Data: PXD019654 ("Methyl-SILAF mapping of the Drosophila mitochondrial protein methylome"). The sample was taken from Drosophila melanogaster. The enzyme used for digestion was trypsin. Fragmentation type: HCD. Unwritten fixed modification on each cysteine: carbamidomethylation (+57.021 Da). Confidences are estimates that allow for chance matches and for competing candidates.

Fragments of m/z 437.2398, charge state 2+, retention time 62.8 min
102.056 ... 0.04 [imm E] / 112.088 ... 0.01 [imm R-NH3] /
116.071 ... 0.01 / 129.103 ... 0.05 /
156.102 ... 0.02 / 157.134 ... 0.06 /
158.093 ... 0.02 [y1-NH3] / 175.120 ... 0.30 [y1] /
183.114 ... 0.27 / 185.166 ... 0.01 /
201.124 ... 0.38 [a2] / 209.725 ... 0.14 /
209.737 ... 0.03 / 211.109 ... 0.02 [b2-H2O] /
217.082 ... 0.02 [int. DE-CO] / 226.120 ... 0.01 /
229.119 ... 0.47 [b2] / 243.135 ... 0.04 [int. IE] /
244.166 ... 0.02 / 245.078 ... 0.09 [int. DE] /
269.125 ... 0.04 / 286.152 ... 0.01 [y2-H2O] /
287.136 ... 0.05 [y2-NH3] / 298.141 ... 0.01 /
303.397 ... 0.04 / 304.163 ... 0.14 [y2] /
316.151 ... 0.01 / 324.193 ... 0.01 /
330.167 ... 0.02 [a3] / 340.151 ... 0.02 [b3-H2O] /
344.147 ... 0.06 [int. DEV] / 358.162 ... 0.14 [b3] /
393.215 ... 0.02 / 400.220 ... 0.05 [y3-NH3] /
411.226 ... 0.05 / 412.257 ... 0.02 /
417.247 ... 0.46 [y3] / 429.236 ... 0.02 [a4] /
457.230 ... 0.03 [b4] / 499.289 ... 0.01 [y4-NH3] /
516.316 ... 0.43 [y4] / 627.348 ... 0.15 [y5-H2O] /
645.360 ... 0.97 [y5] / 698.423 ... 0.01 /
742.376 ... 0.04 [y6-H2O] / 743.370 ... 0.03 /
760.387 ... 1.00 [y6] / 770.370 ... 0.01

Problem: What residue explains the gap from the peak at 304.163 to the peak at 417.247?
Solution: Difference 113.084, in line with leucine or isoleucine (L/I) (residue mass 113.084).

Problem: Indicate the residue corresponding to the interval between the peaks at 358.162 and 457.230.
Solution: The residue mass of valine (V) is 99.068, which matches the gap of 99.068.

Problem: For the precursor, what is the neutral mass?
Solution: The neutral mass is 872.465 Da, from (m/z − 1.00728) × 2.

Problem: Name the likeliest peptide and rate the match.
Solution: LDEVIER
Reliability: 99%

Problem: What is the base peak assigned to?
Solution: The peak at m/z 760.387 belongs to y6, i.e. the last 6 residues (DEVIER), charge 1+.